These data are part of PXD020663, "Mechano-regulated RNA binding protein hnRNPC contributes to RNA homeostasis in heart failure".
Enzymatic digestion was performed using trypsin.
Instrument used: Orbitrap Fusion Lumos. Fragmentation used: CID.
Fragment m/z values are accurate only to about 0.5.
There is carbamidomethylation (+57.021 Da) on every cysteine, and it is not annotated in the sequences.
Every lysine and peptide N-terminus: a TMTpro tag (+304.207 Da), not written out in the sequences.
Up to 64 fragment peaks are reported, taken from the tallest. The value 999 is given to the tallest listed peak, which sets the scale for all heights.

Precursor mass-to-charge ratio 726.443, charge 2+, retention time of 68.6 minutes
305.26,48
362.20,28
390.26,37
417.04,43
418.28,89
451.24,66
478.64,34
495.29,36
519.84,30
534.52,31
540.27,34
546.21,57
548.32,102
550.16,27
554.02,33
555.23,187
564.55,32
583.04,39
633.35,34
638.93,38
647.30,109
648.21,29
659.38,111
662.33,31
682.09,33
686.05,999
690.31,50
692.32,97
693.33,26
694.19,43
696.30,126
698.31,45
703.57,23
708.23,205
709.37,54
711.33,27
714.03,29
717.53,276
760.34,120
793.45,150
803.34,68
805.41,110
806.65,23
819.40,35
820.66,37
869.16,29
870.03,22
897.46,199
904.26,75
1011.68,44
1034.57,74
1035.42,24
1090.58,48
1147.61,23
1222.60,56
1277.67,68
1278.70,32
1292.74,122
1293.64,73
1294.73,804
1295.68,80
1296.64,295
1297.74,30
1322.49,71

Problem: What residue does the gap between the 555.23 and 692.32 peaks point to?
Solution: The difference is 137.09, which corresponds to histidine (H), residue mass 137.06.

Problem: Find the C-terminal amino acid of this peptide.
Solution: Arginine, R.

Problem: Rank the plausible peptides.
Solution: GWVIHPLGLR (secure, 99%)

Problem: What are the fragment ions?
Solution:
m/z 362.20: b1+
m/z 548.32: b2+
m/z 555.23: y5+
m/z 647.30: b3+
m/z 648.21: b3+ 13C
m/z 692.32: y6+
m/z 693.33: y6+ 13C
m/z 717.53: precursor-H2O++
m/z 760.34: b4+
m/z 805.41: y7+
m/z 897.46: b5+
m/z 1090.58: y9+
m/z 1277.67: b9+
m/z 1278.70: b9+ 13C

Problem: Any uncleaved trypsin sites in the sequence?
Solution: Count: 0.

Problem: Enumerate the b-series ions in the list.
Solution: b1, b2, b3, b4, b5 and b9.

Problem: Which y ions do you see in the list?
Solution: y5, y6, y7 and y9.

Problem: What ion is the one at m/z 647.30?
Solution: Assignment for m/z 647.30: b3+, i.e. the first 3 residues (GWV), charge 1+.